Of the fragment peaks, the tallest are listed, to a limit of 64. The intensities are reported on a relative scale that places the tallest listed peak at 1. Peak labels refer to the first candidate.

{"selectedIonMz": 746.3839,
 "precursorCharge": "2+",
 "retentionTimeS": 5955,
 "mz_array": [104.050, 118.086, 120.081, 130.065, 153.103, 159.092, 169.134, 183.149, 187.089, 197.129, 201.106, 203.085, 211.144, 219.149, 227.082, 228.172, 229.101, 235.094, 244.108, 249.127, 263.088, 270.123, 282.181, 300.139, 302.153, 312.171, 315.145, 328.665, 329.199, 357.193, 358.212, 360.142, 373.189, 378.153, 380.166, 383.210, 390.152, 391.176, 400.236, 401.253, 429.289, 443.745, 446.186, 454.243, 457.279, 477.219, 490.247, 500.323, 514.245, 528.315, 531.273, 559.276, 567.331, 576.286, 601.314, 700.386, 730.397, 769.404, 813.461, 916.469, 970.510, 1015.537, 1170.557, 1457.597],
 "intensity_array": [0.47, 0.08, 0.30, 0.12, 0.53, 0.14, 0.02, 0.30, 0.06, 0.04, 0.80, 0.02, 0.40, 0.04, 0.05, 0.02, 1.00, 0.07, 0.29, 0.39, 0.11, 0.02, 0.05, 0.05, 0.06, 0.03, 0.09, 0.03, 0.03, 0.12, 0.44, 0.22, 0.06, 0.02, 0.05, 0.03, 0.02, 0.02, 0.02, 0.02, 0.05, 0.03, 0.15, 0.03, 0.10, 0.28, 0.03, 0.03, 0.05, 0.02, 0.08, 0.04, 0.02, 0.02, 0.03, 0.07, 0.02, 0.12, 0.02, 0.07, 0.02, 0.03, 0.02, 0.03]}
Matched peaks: 118.086 = y1, 120.081 = immonium F, 159.092 = immonium W, 244.108 = b2, 249.127 = y2, 282.181 = internal API, 300.139 = internal MAP, 302.153 = internal GIM, 329.199 = a3, 357.193 = b3, 358.212 = internal PIF, 360.142 = internal PMM, 373.189 = internal GIMA, 380.166 = y3, 457.279 = internal PIFV, 477.219 = y4, 531.273 = a5, 559.276 = b5, 576.286 = y5, 769.404 = b7, 916.469 = b8, 1015.537 = b9
Top candidate: WGIMAPIFVPMMV
Certainty: secure
Modifications: none
Elemental formula: C72H110N14O14S3
Calculated mass: 1490.7488 Da
Explained intensity: 38%
Measured neutral mass: 1490.753 Da
Cleavage: one end was not made by the enzyme
Order taken from the database: W1-G2, M4-A5, P6-I7

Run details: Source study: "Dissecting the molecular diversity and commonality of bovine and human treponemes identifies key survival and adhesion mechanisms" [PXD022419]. The sample: material: cell pellet. Enzyme used for proteolysis: trypsin. The spectra were recorded on Q Exactive.